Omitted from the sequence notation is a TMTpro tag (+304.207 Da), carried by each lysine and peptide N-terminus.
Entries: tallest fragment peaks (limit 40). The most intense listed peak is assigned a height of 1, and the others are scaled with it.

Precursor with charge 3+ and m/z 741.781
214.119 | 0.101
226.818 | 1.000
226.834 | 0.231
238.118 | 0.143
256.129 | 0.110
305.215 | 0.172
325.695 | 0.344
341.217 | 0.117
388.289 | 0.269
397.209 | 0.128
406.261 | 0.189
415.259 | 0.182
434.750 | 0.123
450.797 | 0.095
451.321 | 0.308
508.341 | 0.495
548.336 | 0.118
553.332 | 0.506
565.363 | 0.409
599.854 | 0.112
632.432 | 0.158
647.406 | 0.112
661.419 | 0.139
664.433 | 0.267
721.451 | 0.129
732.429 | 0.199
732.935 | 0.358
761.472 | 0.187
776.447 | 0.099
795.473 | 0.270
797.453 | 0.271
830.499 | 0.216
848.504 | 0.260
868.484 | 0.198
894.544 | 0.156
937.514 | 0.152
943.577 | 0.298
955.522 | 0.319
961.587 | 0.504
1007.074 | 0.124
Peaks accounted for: 238.12: internal PTG-H2O, 256.13: internal PTG, 305.22: intact tag, 406.26: b1, 451.32: y1, 548.34: y2-NH3, 565.36: y2, 632.43: b3, 647.41: y3-NH3, 664.43: y3, 761.47: b4, 795.47: y4, 830.50: b5-H2O, 848.50: b5, 894.54: y5, 943.58: b6-H2O, 961.59: b6
Peptide matches:
  TIIESLPTGIVMVNK | 0.99
Elemental formula: C88[13C]14H177N19[15N]4O28S
Monoisotopic mass: 2222.3205 Da
Cleavages seen: 10 of 14
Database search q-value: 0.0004
Protein match: histidine kinase (Bd3648, Q6MHA4)
Residues the ladder does not order: P7-I10

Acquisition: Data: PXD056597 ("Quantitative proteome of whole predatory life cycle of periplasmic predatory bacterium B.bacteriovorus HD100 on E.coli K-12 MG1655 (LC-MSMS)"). The sample under study is from Bdellovibrio bacteriovorus HD100. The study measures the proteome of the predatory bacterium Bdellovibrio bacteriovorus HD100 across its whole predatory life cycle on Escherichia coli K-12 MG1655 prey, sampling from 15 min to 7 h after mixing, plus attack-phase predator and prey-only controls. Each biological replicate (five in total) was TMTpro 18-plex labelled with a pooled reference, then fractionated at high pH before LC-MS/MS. Recorded for this sample: strain: HD100 and K-12 MG1655; material: cell pellet; genotype: wild type; medium: Ca/HEPES buffer. Protease for the digest: trypsin. Source instrument: Orbitrap Fusion Lumos.